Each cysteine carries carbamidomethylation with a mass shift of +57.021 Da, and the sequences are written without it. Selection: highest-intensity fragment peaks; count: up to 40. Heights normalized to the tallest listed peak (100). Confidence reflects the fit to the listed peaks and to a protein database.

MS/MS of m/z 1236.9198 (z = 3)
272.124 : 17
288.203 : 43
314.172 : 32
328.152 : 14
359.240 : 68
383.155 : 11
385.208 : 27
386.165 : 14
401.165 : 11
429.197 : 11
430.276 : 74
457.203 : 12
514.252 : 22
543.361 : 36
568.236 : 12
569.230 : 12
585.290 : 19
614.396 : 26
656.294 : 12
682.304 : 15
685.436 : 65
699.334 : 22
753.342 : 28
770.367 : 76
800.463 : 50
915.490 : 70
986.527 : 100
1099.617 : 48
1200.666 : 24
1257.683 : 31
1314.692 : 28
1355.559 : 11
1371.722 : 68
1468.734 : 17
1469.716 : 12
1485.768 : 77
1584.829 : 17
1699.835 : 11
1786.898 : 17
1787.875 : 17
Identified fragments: 288.203 [y2 +LR], 359.240 [y3 +A], 430.276 [y4 +A], 543.361 [y5 +L], 614.396 [y6 +A], 685.436 [y7 +A], 800.463 [y8 +D], 915.490 [y9 +D], 986.527 [y10 +A], 1099.617 [y11 +L], 1200.666 [y12 +T], 1257.683 [y13 +G], 1314.692 [y14 +G], 1371.722 [y15 +G], 1485.768 [y16 +N], 1584.829 [y17 +V], 1786.898 [y19 +SD], 314.172 [b3 +ALE], 385.208 [b4 +A], 514.252 [b5 +E], 585.290 [b6 +A], 699.334 [b7 +N], 770.367 [b8 +A], 1468.734 [y16-NH3], 682.304 [b7-NH3], 753.342 [b8-NH3], 272.124 [internal AEA], 328.152 [internal PTE], 386.165 [internal AEAN], 401.165 [internal EAEA], 429.197 [internal PTET]
Potential peptides: {"ALEAEANAPTETSSASSSFASDVNGGGTLADDAALAALR": "99%"}
Formula: C153H246N44O63 | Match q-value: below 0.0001 | Precursor neutral mass: 3707.738 Da | Order not fixed by the main ion series: A1-E3, P9-A20, S21-D22, L38-R39

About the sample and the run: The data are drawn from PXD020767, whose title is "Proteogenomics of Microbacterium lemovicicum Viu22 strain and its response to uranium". Organism of origin: Microbacterium sp. LEw-1055. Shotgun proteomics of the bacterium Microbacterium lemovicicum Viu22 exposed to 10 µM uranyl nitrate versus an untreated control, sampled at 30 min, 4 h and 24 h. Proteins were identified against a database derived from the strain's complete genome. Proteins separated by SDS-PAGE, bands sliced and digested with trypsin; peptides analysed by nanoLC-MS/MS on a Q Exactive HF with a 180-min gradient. Recorded for this sample: strain: Viu22. Proteins were subjected to digestion with trypsin. Data acquired on Q Exactive HF.